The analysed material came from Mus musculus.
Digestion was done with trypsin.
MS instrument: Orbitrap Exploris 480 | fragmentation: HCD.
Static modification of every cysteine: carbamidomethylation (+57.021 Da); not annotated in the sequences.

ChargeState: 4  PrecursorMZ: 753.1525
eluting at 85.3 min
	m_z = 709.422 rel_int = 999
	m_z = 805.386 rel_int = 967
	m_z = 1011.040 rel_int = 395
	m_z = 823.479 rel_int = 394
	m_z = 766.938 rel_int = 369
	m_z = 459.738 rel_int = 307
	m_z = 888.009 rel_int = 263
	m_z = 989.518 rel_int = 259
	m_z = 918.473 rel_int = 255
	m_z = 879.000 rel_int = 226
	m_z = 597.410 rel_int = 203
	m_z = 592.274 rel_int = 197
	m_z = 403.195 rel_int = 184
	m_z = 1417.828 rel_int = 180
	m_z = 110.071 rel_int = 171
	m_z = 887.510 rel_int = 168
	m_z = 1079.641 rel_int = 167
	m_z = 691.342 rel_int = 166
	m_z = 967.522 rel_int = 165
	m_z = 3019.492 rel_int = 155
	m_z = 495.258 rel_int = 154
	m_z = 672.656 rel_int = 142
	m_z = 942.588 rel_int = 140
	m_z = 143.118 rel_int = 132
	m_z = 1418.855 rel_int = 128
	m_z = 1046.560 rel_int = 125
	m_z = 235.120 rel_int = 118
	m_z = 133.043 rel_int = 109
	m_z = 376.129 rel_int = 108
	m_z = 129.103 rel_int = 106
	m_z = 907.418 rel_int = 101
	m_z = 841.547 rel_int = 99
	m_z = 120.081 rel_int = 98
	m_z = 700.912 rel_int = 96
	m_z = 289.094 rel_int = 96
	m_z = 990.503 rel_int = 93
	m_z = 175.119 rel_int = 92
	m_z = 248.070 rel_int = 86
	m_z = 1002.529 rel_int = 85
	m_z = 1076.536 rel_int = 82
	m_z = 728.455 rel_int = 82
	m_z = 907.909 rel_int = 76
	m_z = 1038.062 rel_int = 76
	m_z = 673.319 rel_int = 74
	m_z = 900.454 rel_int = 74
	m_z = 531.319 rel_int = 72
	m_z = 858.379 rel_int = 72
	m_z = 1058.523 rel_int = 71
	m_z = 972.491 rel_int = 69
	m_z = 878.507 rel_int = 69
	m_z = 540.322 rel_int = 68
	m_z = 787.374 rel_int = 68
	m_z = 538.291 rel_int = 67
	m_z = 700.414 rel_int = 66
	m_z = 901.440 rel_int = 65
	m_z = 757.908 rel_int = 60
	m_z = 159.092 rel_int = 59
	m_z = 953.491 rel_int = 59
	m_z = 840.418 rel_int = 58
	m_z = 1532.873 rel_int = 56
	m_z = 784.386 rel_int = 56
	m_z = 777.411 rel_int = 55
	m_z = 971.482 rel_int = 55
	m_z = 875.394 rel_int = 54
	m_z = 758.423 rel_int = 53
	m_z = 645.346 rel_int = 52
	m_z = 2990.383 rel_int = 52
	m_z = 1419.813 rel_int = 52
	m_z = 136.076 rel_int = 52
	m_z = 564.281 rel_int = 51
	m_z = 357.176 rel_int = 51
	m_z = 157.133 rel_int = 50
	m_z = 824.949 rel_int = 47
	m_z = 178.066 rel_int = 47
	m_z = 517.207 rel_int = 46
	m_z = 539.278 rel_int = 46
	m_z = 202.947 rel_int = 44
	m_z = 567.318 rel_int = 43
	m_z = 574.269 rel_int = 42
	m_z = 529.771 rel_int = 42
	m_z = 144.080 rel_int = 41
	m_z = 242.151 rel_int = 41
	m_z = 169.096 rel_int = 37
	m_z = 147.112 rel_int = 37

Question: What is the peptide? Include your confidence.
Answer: HPLDEVNLASCQLDPAGLHTLMPVLLR
Conf.: probable
Competing matches: none

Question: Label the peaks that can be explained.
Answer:
y13²⁺: 709.42
b7: 805.39
y18²⁺: 1011.04
y15²⁺: 823.48
y14²⁺: 766.94
b8²⁺: 459.74
y16²⁺+i: 888.01
b9: 989.52
b8: 918.47
y16-NH3²⁺: 879.00
y5: 597.41
b5: 592.27
b7²⁺: 403.20
y13: 1417.83
imm(H): 110.07
y16²⁺: 887.51
y9: 1079.64
b6: 691.34
y17²⁺: 967.52
b9²⁺: 495.26
y8: 942.59
y19²⁺: 1046.56
b2: 235.12
imm(C(cam)): 133.04
int SCQ: 376.13
y7: 841.55
y13-NH3²⁺: 700.91
y1: 175.12
int SC: 248.07
y18-NH3²⁺: 1002.53
b10: 1076.54
y6: 728.46
b8-H2O: 900.45
y9-H2O²⁺: 531.32
b10-H2O: 1058.52
b9-NH3: 972.49
y16-H2O²⁺: 878.51
y9²⁺: 540.32
b7-H2O: 787.37
y13-H2O²⁺: 700.41
b8-NH3: 901.44
y14: 1532.87
y14-NH3²⁺: 758.42
y17³⁺: 645.35
a5: 564.28
int QLD: 357.18
int CQLD: 517.21
b5-H2O: 574.27
b10-H2O²⁺: 529.77
int QL: 242.15

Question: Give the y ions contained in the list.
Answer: y1, y5, y6, y7, y8, y9, y13, y14, y15, y16, y17, y18 and y19.

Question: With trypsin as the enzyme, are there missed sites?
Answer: No missed sites.